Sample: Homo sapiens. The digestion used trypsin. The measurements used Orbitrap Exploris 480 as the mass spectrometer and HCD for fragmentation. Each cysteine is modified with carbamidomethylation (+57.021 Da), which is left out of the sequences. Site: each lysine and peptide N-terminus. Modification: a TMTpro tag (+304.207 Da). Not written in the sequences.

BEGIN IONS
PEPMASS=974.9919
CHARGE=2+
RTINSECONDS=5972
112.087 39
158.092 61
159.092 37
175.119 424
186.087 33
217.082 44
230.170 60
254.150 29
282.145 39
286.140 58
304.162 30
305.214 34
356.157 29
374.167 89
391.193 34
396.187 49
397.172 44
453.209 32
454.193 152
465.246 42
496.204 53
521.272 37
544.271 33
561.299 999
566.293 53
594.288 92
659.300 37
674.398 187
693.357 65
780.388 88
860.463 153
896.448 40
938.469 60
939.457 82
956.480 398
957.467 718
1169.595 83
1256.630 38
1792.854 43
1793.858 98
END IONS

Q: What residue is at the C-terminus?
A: The residue is arginine (R).

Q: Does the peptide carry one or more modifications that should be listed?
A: No, none to report.

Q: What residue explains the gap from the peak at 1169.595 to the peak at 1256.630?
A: The residue mass of serine (S) is 87.032, which matches the gap of 87.035.

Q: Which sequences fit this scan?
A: CEVSPPDADVTWLR
Certainty: almost certain, 99%

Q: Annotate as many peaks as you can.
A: 175.119 [y1]; 674.398 [y5]; 860.463 [y7]; 1169.595 [y10]; 1256.630 [y11]; 465.246 [b1]; 594.288 [b2]; 693.357 [b3]; 780.388 [b4]; 158.092 [y1-NH3]; 956.480 [b6-H2O]; 566.293 [a2]; 282.145 [int. SPP]; 286.140 [int. ADV]; 397.172 [int. SPPD]; 496.204 [int. PPDAD]; 112.087 [R-NH3 immonium]; 159.092 [W immonium]; 305.214 [tag ion]

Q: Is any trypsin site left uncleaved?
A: Missed sites: 0.

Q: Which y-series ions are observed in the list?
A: y1, y5, y7, y10 and y11.

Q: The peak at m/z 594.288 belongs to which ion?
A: The peak at m/z 594.288 is the ion b2, which here means the first 2 residues (CE), charge 1+.